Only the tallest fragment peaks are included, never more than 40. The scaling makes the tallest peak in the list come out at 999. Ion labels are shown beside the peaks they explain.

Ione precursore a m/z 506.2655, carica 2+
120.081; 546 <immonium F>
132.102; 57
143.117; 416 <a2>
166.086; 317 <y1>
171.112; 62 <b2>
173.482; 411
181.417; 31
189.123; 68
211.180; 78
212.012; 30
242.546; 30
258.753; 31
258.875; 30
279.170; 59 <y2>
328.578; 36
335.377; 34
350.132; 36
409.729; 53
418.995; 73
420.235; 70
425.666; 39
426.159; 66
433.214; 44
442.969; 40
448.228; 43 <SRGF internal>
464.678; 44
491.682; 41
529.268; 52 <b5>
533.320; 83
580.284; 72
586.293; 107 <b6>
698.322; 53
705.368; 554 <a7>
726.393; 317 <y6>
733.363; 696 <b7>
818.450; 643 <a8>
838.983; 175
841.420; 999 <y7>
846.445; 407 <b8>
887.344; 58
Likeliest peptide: GLDSRGFLF 99%
Modified residues: none; Chemical formula: C47H70N12O13; Calculated mass: 1010.5185 Da; Intensity explained: 75%; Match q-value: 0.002; Protein match: Adenine phosphoribosyltransferase (APRT, P07741); Protein's organism: Homo sapiens; Measured neutral mass: 1010.516 Da; Residues whose order the peaks leave open: G1-L2, S4-R5

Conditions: The sample under study is from Homo sapiens. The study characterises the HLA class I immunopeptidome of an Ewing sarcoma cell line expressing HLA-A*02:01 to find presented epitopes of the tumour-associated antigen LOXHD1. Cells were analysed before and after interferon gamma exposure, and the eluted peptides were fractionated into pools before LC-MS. Sample details: run type: fraction series; strain: SK-N-MC expressing HLA-A*02:01; material: cells; health: Ewing sarcoma; treatment: untreated; extract: HLA class I peptides (bb7.2 immunoprecipitation); fraction: 10. No protease was added before measurement. The instrument used was Orbitrap Fusion.